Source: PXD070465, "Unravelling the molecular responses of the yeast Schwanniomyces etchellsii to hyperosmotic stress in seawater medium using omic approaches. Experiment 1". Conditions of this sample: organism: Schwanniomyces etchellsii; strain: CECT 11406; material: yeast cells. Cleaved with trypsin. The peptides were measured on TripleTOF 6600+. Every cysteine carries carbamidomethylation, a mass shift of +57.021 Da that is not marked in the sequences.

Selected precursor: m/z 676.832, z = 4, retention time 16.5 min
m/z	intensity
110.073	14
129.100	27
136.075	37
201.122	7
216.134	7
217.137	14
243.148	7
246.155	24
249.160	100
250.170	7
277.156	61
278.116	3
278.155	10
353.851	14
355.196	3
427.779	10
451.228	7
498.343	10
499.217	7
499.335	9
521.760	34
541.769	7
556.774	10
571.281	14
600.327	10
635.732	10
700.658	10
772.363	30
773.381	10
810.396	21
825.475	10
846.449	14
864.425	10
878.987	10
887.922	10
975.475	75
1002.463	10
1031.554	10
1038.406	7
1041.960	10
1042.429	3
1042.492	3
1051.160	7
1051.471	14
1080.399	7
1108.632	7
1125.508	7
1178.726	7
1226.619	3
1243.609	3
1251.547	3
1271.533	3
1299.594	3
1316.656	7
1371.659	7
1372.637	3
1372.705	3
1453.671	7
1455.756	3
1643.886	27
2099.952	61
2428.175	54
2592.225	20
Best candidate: IYISKPTQTEGDGTTHPMFPQEAR (90%)
Mods: none
Chemical formula: C118H182N32O39S
Calculated monoisotopic mass: 2703.2963 Da
Matched intensity: 54%
Backbone bonds with an ion: 8 of 23
Stretches of unproven order: I3-K5, P6-E10, G11-D12, G13-T15, P17-E22, A23-R24
Ions assigned: 246.155 (y2); 975.475 (y8); 556.774 (y9 2+); 1371.659 (y12); 772.363 (y14 2+); 2099.952 (y19); 700.658 (y19 3+); 2428.175 (y22); 864.425 (y23 3+); 277.156 (b2); 1041.960 (y19-NH3 2+); 1316.656 (b12-NH3); 1372.705 (b13-H2O); 249.160 (a2); 216.134 (int SK); 110.073 (H immonium); 136.075 (Y immonium)